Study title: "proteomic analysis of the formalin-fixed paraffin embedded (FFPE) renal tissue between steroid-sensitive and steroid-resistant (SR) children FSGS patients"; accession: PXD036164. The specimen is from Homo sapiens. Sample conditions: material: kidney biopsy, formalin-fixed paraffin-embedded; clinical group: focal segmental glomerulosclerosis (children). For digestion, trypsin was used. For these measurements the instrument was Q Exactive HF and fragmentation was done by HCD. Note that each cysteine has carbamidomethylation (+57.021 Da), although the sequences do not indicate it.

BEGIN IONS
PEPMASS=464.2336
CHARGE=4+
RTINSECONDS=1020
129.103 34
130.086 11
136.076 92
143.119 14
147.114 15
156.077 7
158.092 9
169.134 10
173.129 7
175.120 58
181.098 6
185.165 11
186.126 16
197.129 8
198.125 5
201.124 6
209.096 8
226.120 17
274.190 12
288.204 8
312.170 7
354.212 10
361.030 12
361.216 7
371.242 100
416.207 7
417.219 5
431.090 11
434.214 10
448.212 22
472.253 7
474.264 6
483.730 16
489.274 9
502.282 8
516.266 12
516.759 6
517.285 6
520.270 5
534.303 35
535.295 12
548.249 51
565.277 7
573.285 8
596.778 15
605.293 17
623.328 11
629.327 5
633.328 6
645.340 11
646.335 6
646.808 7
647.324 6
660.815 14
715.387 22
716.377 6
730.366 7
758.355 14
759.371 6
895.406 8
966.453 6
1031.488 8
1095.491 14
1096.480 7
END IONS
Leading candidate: M[Oxidation]DERPIHAEPQYPVR (almost certain)
Modified residues: oxidation on M1
Formula: C80H124N24O25S
Precursor error: +8.8 ppm
Share of listed intensity explained: 59%
Cleavages seen: 9 of 14
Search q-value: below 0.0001
Organism: Homo sapiens
Order not shown by the fragments: M1-I6
Labelled peaks:
- imm. Y, 136.076
- y1-NH3, 158.092
- internal PV-CO, 169.134
- y1, 175.120
- y3++, 186.126
- internal PV, 197.129
- internal PQ-CO, 198.125
- internal PQ, 226.120
- y2, 274.190
- y3-NH3, 354.212
- y3, 371.242
- b7++, 448.212
- b8++, 483.730
- y4-NH3, 517.285
- y4, 534.303
- b9++, 548.249
- b10++, 596.778
- y5-NH3, 645.340
- b11++, 660.815
- b6, 758.355
- b7, 895.406
- b8, 966.453
- b9, 1095.491